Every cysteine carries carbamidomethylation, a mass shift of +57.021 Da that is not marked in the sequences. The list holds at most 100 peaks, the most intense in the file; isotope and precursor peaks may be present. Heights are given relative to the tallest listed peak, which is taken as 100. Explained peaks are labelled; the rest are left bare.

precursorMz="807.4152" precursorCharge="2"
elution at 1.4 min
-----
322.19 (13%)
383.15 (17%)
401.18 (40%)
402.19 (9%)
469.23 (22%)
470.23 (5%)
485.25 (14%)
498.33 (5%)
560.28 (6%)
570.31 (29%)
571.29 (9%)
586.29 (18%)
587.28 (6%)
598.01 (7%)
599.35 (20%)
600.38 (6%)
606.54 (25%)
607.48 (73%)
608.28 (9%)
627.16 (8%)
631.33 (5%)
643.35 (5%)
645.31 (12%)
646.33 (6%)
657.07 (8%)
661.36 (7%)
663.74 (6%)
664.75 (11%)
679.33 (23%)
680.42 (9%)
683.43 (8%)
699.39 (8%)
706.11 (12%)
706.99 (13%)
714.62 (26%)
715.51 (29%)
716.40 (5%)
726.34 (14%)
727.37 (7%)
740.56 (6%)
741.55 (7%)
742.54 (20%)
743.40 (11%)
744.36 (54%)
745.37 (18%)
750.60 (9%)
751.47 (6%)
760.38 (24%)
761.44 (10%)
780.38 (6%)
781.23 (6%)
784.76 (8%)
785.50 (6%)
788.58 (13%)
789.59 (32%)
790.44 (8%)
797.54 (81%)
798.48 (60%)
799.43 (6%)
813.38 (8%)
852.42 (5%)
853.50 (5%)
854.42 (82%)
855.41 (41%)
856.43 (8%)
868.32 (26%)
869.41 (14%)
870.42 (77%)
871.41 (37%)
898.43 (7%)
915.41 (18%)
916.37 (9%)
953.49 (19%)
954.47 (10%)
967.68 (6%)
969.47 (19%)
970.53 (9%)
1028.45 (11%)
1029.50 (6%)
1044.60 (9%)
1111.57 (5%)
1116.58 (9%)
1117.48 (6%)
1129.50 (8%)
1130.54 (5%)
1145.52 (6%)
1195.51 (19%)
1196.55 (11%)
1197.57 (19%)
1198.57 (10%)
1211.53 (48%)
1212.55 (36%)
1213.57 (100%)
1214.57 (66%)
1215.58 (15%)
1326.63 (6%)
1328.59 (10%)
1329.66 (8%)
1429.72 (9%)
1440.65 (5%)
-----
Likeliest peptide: unknown
Measured neutral mass: 1612.816 Da

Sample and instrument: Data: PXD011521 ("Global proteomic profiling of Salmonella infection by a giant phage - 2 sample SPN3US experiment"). The digestion used trypsin. Instrument | LTQ Orbitrap Velos. Fragment tolerance: 0.5 m/z.